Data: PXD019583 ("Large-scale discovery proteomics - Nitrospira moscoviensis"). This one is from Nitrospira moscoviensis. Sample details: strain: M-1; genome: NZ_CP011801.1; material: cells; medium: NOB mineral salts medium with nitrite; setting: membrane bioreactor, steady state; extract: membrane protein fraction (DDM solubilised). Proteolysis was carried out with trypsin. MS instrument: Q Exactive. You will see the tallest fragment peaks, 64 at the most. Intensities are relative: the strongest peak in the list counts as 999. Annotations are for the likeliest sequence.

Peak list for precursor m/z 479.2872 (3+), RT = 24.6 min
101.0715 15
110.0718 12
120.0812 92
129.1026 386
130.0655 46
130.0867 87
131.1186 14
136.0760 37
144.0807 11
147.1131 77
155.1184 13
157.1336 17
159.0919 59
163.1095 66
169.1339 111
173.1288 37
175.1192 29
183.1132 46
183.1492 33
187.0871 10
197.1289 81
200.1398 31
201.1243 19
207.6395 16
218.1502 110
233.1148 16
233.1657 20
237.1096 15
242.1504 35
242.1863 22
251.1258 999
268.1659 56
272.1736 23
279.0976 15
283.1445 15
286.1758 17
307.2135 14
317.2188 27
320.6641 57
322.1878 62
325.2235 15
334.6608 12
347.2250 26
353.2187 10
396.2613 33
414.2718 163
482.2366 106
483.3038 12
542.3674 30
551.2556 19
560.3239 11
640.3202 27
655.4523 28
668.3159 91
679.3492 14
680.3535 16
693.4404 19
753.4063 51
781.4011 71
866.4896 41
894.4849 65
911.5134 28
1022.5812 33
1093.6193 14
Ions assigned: 147.1131: y1 +K; 218.1502: y2 +A; 317.2188: y3 +V; 414.2718: y4 +P; 207.6395: y4++; 542.3674: y5 +K; 655.4523: y6 +L; 482.2366: b4; 668.3159: b5 +W; 334.6608: b5++; 781.4011: b6 +I; 894.4849: b7 +L; 1022.5812: b8 +K; 560.3239: b9++ +P; 129.1026: y1-H2O; 130.0867: y1-NH3; 200.1398: y2-H2O; 201.1243: y2-NH3; 396.2613: y4-H2O; 183.1132: a2; 640.3202: a5; 753.4063: a6; 866.4896: a7; 268.1659: internal PVA; 325.2235: internal KPV; 101.0715: Q immonium; 159.0919: W immonium
Peptide: (pyro)-QVDRWILKPVAK - 99%
Mods: cyclisation to pyroglutamate on the N-terminus
Theoretical neutral mass: 1434.8347 Da
Mass error: +3.5 ppm
Matched intensity: 45%
Bond coverage: 8 of 11
Observed mass: 1434.840 Da
Residues the ladder does not order: Q1-R4